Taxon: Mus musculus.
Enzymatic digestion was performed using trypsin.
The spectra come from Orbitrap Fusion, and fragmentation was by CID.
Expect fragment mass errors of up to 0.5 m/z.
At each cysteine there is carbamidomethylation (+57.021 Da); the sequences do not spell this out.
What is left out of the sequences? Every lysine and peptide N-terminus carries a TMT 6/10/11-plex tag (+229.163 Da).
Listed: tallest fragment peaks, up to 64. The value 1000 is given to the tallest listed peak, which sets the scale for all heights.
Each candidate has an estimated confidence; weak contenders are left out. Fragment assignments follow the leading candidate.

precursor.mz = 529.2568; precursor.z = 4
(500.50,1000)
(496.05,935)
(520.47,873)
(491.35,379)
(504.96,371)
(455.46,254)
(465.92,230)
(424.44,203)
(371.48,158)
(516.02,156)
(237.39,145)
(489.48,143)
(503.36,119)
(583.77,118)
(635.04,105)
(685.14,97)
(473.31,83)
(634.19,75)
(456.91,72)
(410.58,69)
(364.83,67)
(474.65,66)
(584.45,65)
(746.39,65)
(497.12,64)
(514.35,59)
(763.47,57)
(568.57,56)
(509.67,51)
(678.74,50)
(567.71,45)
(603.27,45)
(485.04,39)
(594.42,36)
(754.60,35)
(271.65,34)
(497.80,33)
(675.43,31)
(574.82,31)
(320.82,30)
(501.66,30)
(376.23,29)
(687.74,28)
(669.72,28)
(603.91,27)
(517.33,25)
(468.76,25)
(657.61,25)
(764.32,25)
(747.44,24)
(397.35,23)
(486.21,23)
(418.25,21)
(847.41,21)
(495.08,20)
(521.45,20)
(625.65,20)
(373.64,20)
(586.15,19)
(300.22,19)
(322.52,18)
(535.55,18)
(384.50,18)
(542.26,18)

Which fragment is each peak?
376.23 -> y1 +K, 473.31 -> y2 +P, 237.39 -> y2++, 371.48 -> y4++ +TS(ph), 583.77 -> y9++, 685.14 -> y11++ +TT, 675.43 -> b5, 746.39 -> b6 +A, 847.41 -> b7 +T, 424.44 -> b7++, 542.26 -> y3-H3PO4, 465.92 -> b8-H2O++, 503.36 -> a3, 455.46 -> y6++ or y2-H2O, 504.96 -> parent-H3PO4++++, 747.44 -> b6 M+1

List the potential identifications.
1) EGDGSATTDAAPATS(ph)PK: 98%

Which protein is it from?
Neuromodulin (Gap43, P06837), residues 82 to 98.